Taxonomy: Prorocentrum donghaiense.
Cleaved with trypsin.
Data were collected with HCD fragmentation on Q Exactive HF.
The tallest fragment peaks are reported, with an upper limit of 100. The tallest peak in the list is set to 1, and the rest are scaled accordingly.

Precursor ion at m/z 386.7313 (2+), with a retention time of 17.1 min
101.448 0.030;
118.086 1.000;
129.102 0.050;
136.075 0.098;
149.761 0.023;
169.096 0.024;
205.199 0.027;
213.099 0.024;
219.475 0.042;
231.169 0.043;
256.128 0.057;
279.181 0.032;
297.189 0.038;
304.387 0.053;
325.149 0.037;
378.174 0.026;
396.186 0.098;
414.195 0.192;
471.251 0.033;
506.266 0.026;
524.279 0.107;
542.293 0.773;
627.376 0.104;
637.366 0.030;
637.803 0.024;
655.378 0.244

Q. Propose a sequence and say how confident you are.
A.
  KPASSAIV, probability 0.98

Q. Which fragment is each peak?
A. 118.086 [y1], 542.293 [b6], 655.378 [b7], 414.195 [int(PASSA)], 524.279 [b6-18], 627.376 [a7], 256.128 [int(PAS)], 231.169 [y2], 297.189 [b3], 471.251 [b5], 279.181 [b3-18], 637.366 [b7-18], 169.096 [int(PA)]